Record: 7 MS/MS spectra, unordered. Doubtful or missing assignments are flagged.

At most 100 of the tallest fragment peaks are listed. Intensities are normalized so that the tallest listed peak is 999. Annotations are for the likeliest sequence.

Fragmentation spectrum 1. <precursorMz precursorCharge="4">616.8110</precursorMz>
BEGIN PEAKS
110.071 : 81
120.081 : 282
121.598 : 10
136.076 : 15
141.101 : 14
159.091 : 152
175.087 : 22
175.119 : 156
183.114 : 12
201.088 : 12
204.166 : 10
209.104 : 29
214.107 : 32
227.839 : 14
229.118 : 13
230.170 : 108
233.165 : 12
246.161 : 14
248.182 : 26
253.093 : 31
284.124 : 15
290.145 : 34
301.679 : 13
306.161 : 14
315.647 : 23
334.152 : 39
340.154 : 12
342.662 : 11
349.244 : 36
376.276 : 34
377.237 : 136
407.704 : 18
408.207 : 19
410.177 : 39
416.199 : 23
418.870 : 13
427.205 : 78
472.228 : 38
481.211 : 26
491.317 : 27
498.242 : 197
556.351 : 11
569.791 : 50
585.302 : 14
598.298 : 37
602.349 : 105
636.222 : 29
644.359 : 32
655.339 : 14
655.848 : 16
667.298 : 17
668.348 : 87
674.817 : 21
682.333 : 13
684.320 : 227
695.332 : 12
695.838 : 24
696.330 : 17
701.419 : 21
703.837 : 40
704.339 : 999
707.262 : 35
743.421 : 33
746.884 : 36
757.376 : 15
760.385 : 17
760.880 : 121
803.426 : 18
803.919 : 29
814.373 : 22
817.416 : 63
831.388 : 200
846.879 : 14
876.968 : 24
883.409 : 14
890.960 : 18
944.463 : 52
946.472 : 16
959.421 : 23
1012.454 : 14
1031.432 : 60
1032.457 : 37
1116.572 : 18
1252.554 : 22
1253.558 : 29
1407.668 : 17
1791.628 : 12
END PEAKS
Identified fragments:
y1 175.119
y2 290.145
y3 427.205
y3^2 214.107
y4 498.242
y5 684.320
y5^2 342.662
y6 831.388
y6^2 416.199
y7 944.463
y11^2 674.817
y15^2 846.879
b1 377.237
b3 602.349
b4 701.419
b9 1116.572
b12 1407.668
y3-17 410.177
y4-17 481.211
y5-17 667.298
y5-17^2 334.152
a1 349.244
internal AH 209.104
internal HD 253.093
Imm-H 110.071
Imm-F 120.081
Imm-W 159.091
tag ion 230.170
Best candidate: (tmt)-FPQVAATGDGPDIIFWAHDR with a sodium ion in place of a proton (+21.982 Da); the site is not settled
Certainty: 90%
Protein's organism: Escherichia coli

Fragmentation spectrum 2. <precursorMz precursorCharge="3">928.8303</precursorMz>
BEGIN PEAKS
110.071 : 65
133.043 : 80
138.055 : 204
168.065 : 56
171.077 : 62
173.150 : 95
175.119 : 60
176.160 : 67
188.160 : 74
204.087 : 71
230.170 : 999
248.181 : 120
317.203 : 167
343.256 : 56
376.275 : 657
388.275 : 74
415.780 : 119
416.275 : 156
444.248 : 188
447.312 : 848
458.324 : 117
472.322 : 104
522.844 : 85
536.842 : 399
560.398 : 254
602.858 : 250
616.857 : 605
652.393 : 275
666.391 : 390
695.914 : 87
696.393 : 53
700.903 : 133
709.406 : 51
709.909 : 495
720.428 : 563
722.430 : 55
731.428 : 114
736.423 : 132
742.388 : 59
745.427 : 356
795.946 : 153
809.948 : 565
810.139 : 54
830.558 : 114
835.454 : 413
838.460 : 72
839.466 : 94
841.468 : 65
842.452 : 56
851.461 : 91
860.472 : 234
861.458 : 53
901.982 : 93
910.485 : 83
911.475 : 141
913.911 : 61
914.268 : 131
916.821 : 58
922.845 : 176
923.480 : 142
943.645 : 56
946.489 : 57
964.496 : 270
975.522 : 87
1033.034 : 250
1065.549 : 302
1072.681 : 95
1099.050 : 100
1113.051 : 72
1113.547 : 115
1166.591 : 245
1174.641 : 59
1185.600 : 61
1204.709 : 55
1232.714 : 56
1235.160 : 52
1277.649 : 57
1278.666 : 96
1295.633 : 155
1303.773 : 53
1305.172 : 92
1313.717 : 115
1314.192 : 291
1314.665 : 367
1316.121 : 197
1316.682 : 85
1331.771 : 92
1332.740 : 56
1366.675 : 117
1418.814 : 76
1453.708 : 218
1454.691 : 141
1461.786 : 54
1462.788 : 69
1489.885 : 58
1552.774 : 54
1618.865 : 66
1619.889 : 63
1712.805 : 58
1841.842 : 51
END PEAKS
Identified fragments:
y1 376.275
y2 447.312
y3 560.398
y4 720.428
y5 835.454
y6 964.496
y7 1065.549
y8 1166.591
y9 1295.633
y10 1366.675
y11 1453.708
y12 1552.774
y13 1712.805
y14 1841.842
b1 317.203
b2 416.275
b4 830.558
b4^2 415.780
b5 943.645
b5^2 472.322
b6 1072.681
b6^2 536.842
b7 1232.714
b7^2 616.857
b8 1331.771
b8^2 666.391
b9 1418.814
b9^2 709.909
b10^2 745.427
b11^2 809.948
b12^2 860.472
b14^2 975.522
b15^2 1033.034
b16^2 1113.051
y6-18 946.489
b9-18^2 700.903
b10-18^2 736.423
b12-18^2 851.461
b13-18^2 901.982
a2 388.275
a7 1204.709
Imm-C(cam) 133.043
tag ion 230.170
b16^2+i 1113.547
Best candidate: (tmt)-SVGK(tmt)IEC(cam)VSAETTEDC(cam)IAK(tmt)
Certainty: 99%
Matched intensity: 65%
Protein's organism: Homo sapiens
Cleavage: one end was not made by the enzyme

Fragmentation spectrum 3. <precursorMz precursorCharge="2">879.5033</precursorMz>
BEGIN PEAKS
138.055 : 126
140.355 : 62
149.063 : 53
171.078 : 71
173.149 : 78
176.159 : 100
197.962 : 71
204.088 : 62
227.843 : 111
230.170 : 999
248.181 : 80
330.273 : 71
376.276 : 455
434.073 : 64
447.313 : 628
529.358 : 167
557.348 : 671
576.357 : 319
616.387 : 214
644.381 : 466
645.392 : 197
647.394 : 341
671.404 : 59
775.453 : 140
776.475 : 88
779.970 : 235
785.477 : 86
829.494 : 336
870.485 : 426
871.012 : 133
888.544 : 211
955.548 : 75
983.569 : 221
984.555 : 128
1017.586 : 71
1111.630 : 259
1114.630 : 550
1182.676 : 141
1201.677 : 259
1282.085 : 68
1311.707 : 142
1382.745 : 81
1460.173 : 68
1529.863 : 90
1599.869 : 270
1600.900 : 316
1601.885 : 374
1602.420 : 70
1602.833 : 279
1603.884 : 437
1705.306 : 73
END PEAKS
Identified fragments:
y1 376.276
y2 447.313
y3 576.357
y4 647.394
y5 775.453
y6 888.544
y7 1017.586
y8 1114.630
y9 1201.677
b2 557.348
b3 644.381
b5 870.485
b6 983.569
b7 1111.630
b8 1182.676
b9 1311.707
b10 1382.745
a2 529.358
a3 616.387
p-17^2 871.012
tag ion 230.170
Best candidate: (tmt)-VK(succ)SPELQAEAK(tmt)
Certainty: 90%
Matched intensity: 62%
Protein's organism: Homo sapiens

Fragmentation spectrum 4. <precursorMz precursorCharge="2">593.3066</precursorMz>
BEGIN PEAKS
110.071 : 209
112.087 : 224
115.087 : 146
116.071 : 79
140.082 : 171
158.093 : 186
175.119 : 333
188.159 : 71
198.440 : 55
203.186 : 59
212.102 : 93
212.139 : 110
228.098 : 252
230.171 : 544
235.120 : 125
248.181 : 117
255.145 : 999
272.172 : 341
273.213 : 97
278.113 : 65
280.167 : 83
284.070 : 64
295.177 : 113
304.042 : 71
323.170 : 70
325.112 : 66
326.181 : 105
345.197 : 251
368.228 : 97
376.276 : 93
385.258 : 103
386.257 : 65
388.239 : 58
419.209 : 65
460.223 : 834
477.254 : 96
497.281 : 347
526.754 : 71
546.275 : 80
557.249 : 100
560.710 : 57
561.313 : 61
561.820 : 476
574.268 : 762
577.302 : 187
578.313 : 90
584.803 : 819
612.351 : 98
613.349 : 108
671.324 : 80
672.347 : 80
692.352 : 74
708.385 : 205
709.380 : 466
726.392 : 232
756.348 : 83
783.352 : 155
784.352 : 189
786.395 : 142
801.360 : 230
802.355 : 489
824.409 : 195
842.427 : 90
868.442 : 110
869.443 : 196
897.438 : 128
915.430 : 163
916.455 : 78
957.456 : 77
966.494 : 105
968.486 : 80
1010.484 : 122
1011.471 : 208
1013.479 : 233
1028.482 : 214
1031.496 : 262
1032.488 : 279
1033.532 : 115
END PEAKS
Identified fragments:
y1 175.119
y2 272.172
y3 385.258
y5 612.351
y6 726.392
b1 345.197
b2 460.223
b3 574.268
b5 801.360
y1-17 158.093
y2-17 255.145
y3-17 368.228
b5-18 783.352
a3 546.275
Imm-R-17 112.087
tag ion 230.171
Best candidate: (tmt)-DDNP(ox)NLPR
Certainty: 65%
Not ruled out: other, probability 35%

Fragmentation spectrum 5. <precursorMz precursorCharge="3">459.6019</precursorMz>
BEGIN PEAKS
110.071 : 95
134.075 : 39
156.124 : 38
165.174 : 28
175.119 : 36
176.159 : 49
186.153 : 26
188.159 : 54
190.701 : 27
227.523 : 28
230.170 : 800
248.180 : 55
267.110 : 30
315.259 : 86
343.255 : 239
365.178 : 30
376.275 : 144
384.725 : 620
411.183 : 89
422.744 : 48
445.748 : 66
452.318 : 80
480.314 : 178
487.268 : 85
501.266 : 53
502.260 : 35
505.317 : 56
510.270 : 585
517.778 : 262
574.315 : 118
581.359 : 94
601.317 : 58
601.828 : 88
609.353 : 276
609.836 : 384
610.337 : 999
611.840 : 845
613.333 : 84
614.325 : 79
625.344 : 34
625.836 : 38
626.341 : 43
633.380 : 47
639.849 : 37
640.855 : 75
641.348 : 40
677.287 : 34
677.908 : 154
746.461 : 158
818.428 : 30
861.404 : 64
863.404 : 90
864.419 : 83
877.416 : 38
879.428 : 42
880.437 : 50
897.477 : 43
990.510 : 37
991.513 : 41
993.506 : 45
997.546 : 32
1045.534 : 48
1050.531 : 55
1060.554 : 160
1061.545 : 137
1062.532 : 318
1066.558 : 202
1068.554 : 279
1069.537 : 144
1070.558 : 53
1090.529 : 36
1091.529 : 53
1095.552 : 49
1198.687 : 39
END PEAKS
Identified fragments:
y1 376.275
y2 505.317
y3 633.380
y4 746.461
y5 897.477
y6^2 517.778
b1 343.255
b2 480.314
b6^2 501.266
b3-18 613.333
a1 315.259
a2 452.318
Imm-H 110.071
tag ion 230.170
Best candidate: (tmt)-LHELQEK(tmt) with a sodium ion in place of a proton (+21.982 Da); the site is not settled
Certainty: 90%
Protein's organism: Homo sapiens

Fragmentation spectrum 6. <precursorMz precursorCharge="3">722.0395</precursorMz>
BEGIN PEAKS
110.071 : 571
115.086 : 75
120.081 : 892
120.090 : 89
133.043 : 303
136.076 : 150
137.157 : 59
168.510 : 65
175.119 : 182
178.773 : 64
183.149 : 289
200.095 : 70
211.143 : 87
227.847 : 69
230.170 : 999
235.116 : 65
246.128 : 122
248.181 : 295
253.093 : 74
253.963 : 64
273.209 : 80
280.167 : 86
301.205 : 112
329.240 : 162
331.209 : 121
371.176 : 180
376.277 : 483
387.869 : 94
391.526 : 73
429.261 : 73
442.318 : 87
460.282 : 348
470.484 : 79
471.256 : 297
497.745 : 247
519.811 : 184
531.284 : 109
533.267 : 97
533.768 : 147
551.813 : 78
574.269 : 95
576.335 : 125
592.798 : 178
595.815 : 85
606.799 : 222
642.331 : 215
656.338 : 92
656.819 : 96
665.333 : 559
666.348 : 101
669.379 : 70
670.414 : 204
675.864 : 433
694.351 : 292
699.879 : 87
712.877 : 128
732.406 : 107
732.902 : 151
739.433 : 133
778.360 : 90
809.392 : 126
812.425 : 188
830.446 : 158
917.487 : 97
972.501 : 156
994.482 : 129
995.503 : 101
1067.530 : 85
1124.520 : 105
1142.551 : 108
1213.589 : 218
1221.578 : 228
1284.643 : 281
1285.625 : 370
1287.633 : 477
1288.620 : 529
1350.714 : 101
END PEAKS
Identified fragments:
y1 175.119
y3 331.209
y5 531.284
y6 694.351
y7 809.392
y9 1124.520
y10 1221.578
b1 329.240
b2 460.282
b4 670.414
b5 830.446
b15^2 995.503
b5-18 812.425
Imm-C(cam) 133.043
Imm-Y 136.076
tag ion 230.170
Best candidate: (tmt)-VMPIC(cam)LPSK(succ)DYAEVGR
Certainty: 85%
Not ruled out: other, probability 15%
Matched intensity: 26%
Protein's organism: Homo sapiens

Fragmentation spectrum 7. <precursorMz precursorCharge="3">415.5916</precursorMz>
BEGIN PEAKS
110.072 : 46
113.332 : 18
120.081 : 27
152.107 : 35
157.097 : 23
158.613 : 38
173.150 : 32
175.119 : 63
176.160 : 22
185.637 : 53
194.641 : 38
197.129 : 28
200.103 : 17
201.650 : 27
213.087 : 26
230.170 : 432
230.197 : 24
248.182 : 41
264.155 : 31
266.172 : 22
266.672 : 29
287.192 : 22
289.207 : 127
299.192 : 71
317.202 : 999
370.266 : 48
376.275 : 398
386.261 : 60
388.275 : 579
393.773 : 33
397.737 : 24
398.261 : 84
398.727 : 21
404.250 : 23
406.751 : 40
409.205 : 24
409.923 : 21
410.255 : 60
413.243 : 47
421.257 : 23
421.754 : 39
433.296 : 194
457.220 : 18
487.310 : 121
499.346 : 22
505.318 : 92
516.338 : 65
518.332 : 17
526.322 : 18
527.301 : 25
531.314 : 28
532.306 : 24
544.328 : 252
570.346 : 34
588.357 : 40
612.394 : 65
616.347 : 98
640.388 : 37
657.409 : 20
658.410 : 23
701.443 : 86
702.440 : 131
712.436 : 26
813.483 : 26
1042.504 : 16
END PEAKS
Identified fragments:
y1 376.275
y2 505.318
y3 588.357
y4 701.443
b1 317.202
b3 544.328
b4 657.409
y2-18 487.310
y3-18 570.346
b2-18 398.261
b3-18 526.322
b3-17 527.301
b4-17 640.388
a1 289.207
a2 388.275
a3 516.338
internal LT(-h2o) 197.129
internal T(-h2o)E 213.087
tag ion 230.170
Best candidate: (tmt)-SVQLT(-h2o)EK(tmt)
Certainty: 80%
Not ruled out: (tmt)-SVQLTE(-h2o)K(tmt), probability 5%
The doubt is over which residue is modified.
Protein's organism: Homo sapiens

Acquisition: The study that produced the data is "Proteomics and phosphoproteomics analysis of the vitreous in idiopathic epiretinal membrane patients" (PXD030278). The sample originates from Homo sapiens. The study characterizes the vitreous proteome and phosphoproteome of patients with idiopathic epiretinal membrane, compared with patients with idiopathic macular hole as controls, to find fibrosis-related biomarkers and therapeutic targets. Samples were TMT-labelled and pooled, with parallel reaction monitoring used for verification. Sample conditions: material: vitreous humor. Enzymatic digestion was performed using trypsin. The spectra come from Orbitrap Exploris 480, and fragmentation was by HCD.